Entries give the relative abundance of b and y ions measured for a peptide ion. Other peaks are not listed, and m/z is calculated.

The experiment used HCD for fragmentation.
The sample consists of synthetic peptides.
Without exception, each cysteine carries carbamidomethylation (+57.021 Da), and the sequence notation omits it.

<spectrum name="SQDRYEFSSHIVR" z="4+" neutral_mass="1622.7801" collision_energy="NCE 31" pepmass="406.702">
<mz>175.1190 216.0979 244.1166 262.6688 274.1874 306.1848 349.7008 387.2714 423.2350 431.8948 470.2371 512.9233 524.3303 569.2880 650.2892 779.3318 845.4628 926.4003 1100.4644</mz>
<height>40.11 20.28 5.94 42.97 30.40 12.31 21.00 46.51 11.80 13.01 100.00 28.10 20.00 1.87 1.71 2.50 1.17 1.91 1.33</height>
<ann>"y1+" "b2+" "b4++" "y4++" "y2+" "y5++" "y6++" "y3+" "y7++" "y10+++" "y11+++" "y12+++" "y4+" "y9++" "b5+" "b6+" "y7+" "b7+" "b9+"</ann>
</spectrum>

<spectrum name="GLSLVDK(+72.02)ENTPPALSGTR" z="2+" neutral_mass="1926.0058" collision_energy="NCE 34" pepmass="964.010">
<mz>171.1128 175.1190 258.1448 276.1666 333.1881 371.2289 420.2201 470.2973 533.3042 585.3243 604.3413 701.3940 785.4404 798.4468 899.4945 914.4829 1013.5374 1129.5735 1142.5801 1342.6962 1457.7230 1556.7915 1669.8755</mz>
<height>6.74 7.54 17.20 1.45 6.10 8.37 16.19 2.42 8.31 2.29 3.44 15.10 2.23 100.00 20.30 1.35 34.89 2.33 31.62 19.91 42.04 13.68 1.53</height>
<ann>"b2+" "y1+" "b3+" "y2+" "y3+" "b4+" "y4+" "b5+" "y5+" "b6+" "y6+" "y7+" "b7+" "y8+" "y9+" "b8+" "y10+" "b10+" "y11+" "y12+" "y13+" "y14+" "y15+"</ann>
</spectrum>

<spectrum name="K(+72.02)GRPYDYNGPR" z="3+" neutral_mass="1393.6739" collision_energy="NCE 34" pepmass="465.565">
<mz>136.5895 165.1002 175.1190 207.6266 256.1530 258.1448 272.1717 329.1932 337.6847 395.1981 414.2459 443.2361 491.2249 511.2987 533.7513 569.2755 597.7861 606.2994 674.3621 721.3264 789.3890 884.3897 952.4523 981.4424 1066.4952</mz>
<height>0.64 1.21 25.54 5.47 2.50 2.51 9.59 51.37 3.51 29.15 38.31 65.04 1.51 1.54 0.94 4.82 42.90 35.55 11.43 17.81 100.00 6.18 8.58 11.89 0.92</height>
<ann>"y2++" "y3++" "y1+" "b3++" "b4++" "b2+" "y2+" "y3+" "b5++" "b6++" "b3+" "y4+" "y8++" "b4+" "b8++" "y9++" "y10++" "y5+" "b5+" "y6+" "b6+" "y7+" "b7+" "y8+" "b8+"</ann>
</spectrum>

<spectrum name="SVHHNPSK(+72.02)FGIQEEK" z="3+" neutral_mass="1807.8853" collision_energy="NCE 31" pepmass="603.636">
<mz>147.1128 187.1077 203.1026 276.1554 288.1379 324.1666 380.1803 425.7189 461.2256 480.2383 525.7769 533.2566 575.2685 582.2833 638.8253 646.3406 672.3212 702.8546 703.3621 743.3702 759.3533 767.3759 850.4305 959.4694 1050.5466 1106.5377 1137.5786 1163.5592 1234.6313</mz>
<height>100.00 8.76 9.27 35.62 9.09 10.14 5.78 3.96 9.83 15.65 3.03 18.48 56.64 21.29 9.27 8.38 2.58 2.13 68.55 10.51 14.67 2.54 59.33 3.53 10.22 3.04 6.54 0.94 4.80</height>
<ann>"y1+" "b2+" "y3++" "y2+" "b5++" "b3+" "b7++" "y7++" "b4+" "b8++" "y8++" "y4+" "b5+" "b10++" "b11++" "y5+" "b6+" "b12++" "y6+" "y12++" "b7+" "b13++" "y7+" "b8+" "y8+" "b9+" "y9+" "b10+" "y10+"</ann>
</spectrum>

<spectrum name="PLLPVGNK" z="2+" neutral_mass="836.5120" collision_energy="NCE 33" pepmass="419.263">
<mz>147.1128 211.1441 257.6528 261.1557 318.1772 324.2282 417.2456 421.2809 514.2984 627.3824 740.4665</mz>
<height>10.21 100.00 4.77 9.94 41.28 8.58 13.24 2.43 88.33 34.16 9.77</height>
<ann>"y1+" "b2+" "y5++" "y2+" "y3+" "b3+" "y4+" "b4+" "y5+" "y6+" "y7+"</ann>
</spectrum>

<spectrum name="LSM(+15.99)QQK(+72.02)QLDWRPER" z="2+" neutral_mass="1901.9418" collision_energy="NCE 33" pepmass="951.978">
<mz>175.1190 201.1234 401.2143 476.2173 604.2759 714.3731 743.3947 778.4024 804.3920 858.4217 932.4506 971.5057 1099.5643 1160.5616</mz>
<height>19.67 3.43 32.67 2.65 4.92 1.91 100.00 4.32 2.65 3.18 3.49 2.57 2.75 5.43</height>
<ann>"y1+" "b2+" "y3+" "b4+" "b5+" "y10++" "y5+" "y11++" "b6+" "y6+" "b7+" "y7+" "y8+" "b9+"</ann>
</spectrum>

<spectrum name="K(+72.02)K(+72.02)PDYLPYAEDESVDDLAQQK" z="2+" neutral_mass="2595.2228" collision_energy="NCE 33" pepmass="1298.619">
<mz>275.1714 401.2395 474.2671 498.2922 587.3511 702.3781 1707.7708</mz>
<height>28.76 100.00 42.55 21.50 25.61 23.94 76.12</height>
<ann>"y2+" "b2+" "y4+" "b3+" "y5+" "y6+" "y15+"</ann>
</spectrum>